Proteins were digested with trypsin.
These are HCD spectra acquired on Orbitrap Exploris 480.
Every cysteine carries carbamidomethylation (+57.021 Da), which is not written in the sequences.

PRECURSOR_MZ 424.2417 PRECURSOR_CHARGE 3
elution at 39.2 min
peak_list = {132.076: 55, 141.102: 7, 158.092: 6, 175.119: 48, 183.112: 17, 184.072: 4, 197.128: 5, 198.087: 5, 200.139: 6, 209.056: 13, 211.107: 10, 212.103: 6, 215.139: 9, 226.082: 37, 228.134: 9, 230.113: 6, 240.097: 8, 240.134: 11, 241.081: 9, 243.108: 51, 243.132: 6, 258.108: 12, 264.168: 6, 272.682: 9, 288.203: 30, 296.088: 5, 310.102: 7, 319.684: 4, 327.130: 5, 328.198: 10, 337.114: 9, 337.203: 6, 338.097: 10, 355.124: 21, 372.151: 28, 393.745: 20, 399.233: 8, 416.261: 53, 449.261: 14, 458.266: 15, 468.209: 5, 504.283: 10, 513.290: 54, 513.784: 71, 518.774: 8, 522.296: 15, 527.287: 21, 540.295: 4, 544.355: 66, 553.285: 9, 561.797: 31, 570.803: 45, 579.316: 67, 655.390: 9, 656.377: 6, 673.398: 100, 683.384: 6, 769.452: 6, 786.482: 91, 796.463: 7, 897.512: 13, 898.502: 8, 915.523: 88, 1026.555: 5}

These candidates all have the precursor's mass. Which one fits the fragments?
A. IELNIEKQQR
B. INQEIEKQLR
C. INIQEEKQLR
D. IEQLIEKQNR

INQEIEKQLR, listed as B. The b and y ion matches total 3 for A, 14 for B, 10 for C and 3 for D.

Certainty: 99%
Fragment assignments:
175.119,y1
288.203,y2
416.261,y3
544.355,y4
272.682,y4²⁺
673.398,y5
337.203,y5²⁺
786.482,y6
393.745,y6²⁺
915.523,y7
458.266,y7²⁺
522.296,y8²⁺
579.316,y9²⁺
228.134,b2
158.092,y1-NH3
399.233,y3-NH3
264.168,y4-NH3²⁺
655.390,y5-H2O
656.377,y5-NH3
769.452,y6-NH3
897.512,y7-H2O
898.502,y7-NH3
449.261,y7-H2O²⁺
1026.555,y8-NH3
513.290,y8-H2O²⁺
513.784,y8-NH3²⁺
570.803,y9-NH3²⁺
211.107,b2-NH3
468.209,b4-NH3
540.295,b9-NH3²⁺
200.139,a2
328.198,a3
215.139,int(EI-CO)
230.113,int(QE-CO)
240.097,int(QE-H2O)
243.108,int(NQ)
243.132,int(EI)
258.108,int(QE)
372.151,int(NQE)